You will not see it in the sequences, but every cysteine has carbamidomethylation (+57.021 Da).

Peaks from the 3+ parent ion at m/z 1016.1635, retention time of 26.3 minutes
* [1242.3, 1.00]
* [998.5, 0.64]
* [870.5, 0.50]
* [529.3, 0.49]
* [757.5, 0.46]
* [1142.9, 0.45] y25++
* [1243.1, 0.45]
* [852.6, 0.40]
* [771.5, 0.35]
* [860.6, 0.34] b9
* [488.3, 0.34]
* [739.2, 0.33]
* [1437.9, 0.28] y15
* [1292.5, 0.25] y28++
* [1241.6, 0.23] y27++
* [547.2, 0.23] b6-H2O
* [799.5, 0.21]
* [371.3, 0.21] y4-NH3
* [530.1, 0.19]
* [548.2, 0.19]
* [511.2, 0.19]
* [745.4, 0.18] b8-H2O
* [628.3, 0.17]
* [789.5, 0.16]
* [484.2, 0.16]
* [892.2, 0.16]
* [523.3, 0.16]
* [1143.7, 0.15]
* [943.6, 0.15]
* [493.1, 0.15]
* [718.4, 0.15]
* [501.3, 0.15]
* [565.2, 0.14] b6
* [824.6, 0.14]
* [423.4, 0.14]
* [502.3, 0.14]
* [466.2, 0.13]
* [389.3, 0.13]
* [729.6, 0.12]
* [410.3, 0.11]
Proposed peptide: ASGM(ox)TTPTPSASASSSATPAPAAKPTQSTSPGK 60%

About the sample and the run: Taxonomy: Cutibacterium granulosum DSM 20700. The protease here was trypsin. Spectra were recorded on Orbitrap Fusion Lumos using CID fragmentation. Expect fragment mass errors of up to 0.5 m/z.